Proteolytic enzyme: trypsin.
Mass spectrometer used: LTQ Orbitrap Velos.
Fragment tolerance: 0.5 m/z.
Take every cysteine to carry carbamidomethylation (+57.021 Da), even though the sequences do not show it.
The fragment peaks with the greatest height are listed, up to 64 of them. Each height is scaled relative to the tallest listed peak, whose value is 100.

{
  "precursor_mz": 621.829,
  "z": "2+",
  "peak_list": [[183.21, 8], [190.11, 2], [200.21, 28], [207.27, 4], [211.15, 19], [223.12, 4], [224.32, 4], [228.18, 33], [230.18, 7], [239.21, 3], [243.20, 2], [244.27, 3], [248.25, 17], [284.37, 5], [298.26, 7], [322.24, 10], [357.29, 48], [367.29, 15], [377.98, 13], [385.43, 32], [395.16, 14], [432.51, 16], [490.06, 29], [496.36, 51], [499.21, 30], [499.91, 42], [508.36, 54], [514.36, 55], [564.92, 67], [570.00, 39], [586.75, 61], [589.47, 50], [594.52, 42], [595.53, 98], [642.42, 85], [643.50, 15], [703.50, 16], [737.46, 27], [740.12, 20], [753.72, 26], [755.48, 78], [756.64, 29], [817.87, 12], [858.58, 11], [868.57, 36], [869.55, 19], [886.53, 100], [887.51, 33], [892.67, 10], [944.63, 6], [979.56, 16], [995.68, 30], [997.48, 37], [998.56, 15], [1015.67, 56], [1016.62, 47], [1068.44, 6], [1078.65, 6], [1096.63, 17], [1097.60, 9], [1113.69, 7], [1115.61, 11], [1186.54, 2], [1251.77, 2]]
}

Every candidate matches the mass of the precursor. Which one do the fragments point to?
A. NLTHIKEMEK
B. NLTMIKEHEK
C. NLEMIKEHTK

Answer: C
b and y ions matched: 5 for A, 5 for B and 15 for C.

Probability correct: 99%
Fragment matches: 200.21 -> a2, 211.15 -> b2-NH3, 228.18 -> b2, 230.18 -> y2-H2O, 248.25 -> y2, 357.29 -> b3, 367.29 -> y3-H2O, 385.43 -> y3, 496.36 -> y4-H2O, 508.36 -> y8²⁺, 514.36 -> y4, 564.92 -> y9²⁺, 642.42 -> y5, 643.50 -> y5 iso1, 737.46 -> y6-H2O, 755.48 -> y6, 756.64 -> y6 iso1, 858.58 -> b7, 886.53 -> y7, 887.51 -> y7 iso1, 995.68 -> b8, 1015.67 -> y8, 1078.65 -> b9-H2O, 1096.63 -> b9, 1097.60 -> b9 iso1